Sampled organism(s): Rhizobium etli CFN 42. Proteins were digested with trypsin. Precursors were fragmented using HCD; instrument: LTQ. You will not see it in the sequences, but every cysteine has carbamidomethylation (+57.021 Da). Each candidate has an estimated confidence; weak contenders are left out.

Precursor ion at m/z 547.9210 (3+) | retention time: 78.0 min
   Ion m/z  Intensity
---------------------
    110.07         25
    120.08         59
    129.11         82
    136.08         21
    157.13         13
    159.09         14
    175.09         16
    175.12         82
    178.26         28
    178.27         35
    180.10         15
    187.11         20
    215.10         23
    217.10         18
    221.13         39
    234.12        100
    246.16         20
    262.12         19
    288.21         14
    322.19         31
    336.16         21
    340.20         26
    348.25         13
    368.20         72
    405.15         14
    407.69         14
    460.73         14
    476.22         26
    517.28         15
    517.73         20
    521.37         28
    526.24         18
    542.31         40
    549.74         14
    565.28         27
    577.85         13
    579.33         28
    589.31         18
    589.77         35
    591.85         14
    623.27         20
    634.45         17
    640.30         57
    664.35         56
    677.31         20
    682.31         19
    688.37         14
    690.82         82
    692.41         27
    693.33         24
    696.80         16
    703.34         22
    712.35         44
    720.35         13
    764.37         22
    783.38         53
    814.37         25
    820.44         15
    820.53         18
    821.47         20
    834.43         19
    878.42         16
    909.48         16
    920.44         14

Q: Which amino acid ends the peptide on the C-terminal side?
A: Arginine, written R.

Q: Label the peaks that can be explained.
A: {"y1 +R": 175.12, "y2 +F": 322.19, "y5 +GGE": 565.28, "y6 +F": 712.35, "y7 +A": 783.38, "y8 +H": 920.44, "y8(2+)": 460.73, "y11(2+) +GNS": 589.77, "y12(2+) +T": 640.30, "y13(2+) +T": 690.82, "b2 +NF": 262.12, "y13-NH3(2+)": 682.31, "a2": 234.12, "immonium H": 110.07, "immonium F": 120.08}

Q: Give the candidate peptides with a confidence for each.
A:
  NFTTGNSHAFGGEFR	99%

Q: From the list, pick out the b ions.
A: b2.

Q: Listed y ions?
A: y1, y2, y5, y6, y7, y8, y11, y12 and y13.